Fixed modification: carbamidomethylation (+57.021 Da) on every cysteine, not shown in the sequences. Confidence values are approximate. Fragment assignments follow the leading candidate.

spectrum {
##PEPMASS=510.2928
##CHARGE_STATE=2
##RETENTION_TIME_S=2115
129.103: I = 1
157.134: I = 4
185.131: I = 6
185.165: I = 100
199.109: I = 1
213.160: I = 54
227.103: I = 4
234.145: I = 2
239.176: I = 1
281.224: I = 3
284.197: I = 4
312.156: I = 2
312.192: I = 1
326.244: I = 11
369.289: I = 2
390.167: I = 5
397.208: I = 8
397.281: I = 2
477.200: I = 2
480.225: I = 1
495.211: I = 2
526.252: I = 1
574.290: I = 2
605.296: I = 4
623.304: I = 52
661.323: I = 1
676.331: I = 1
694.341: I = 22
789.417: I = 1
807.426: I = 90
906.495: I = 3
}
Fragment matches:
* 234.145 = y2 +SK
* 397.208 = y3 +Y
* 526.252 = y4 +E
* 623.304 = y5 +P
* 312.156 = y5 2+
* 694.341 = y6 +A
* 807.426 = y7 +L
* 906.495 = y8 +V
* 213.160 = b2 +LV
* 326.244 = b3 +L
* 397.281 = b4 +A
* 129.103 = y1-H2O
* 605.296 = y5-H2O
* 676.331 = y6-H2O
* 789.417 = y7-H2O
* 185.165 = a2
* 369.289 = a4
* 157.134 = int(LA-CO)
* 185.131 = int(LA)
* 199.109 = int(PE-CO)
* 227.103 = int(PE)
* 284.197 = int(VLA)
* 390.167 = int(PEY)
* 477.200 = int(PEYS)
Top candidate: LVLAPEYSK, 99%
Chemical formula: C48H78N10O14
Matched intensity: 97%
Backbone bonds with an ion: 7 of 8
Protein match: ATP-binding cassette sub-family B member 5 (ABCB5, Q2M3G0)
Location: 972-980
Species: Homo sapiens
Measured neutral mass: 1018.571 Da
Residues whose order the peaks leave open: S8-K9

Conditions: Sample origin: Homo sapiens. Fragmented by HCD.